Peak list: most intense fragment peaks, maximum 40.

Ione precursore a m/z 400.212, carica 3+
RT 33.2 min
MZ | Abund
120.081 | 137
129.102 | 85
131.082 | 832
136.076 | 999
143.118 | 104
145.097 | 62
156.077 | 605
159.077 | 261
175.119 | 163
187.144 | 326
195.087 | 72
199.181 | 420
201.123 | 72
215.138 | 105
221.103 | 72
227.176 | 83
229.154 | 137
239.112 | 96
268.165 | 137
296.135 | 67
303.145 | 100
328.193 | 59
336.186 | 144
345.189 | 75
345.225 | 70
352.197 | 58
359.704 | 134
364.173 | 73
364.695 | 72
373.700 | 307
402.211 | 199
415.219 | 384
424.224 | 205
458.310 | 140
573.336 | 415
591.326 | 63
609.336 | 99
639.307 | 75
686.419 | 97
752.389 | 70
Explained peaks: b(2) +TG at 159.08; b(3) +H at 296.14; b(6) +SLL at 609.34; b(7)++ +H at 373.70; b(8)++ +T at 424.22; b(6)-H2O at 591.33; b(7)-H2O++ at 364.70; b(8)-H2O++ at 415.22; a(2) at 131.08; internal TL-CO at 187.14; internal GH at 195.09; internal LL-CO at 199.18; internal SL at 201.12; internal TL at 215.14; internal HT-H2O at 221.10; internal LL at 227.18; internal HT at 239.11; internal LHT at 352.20; imm Y at 136.08
Call: TGHSLLHTLYG
How sure: 98%
Modified residues: none; Molecular formula: C54H83N15O16; Theoretical neutral mass: 1197.6142 Da; Explained intensity: 60%; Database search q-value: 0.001; Protein match: Succinate dehydrogenase [ubiquinone] flavoprotein subunit, mitochondrial (Sdha, Q8K2B3); Location: 196-206; Taxon: Mus musculus; Neutral mass: 1197.614 Da; Termini: one end was not made by the enzyme; Residues whose order the peaks leave open: T1-G2, S4-L6, L9-G11

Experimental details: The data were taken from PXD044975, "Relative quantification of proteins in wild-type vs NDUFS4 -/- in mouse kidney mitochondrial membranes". This one is from Mus musculus. Conditions of this sample: material: kidney mitochondrial membranes; genotype: Ndufs4 knockout (-/-); health: Leigh syndrome model; time: age 4-5 weeks. Proteins were cut into peptides with trypsin. Setup: Q Exactive HF, HCD.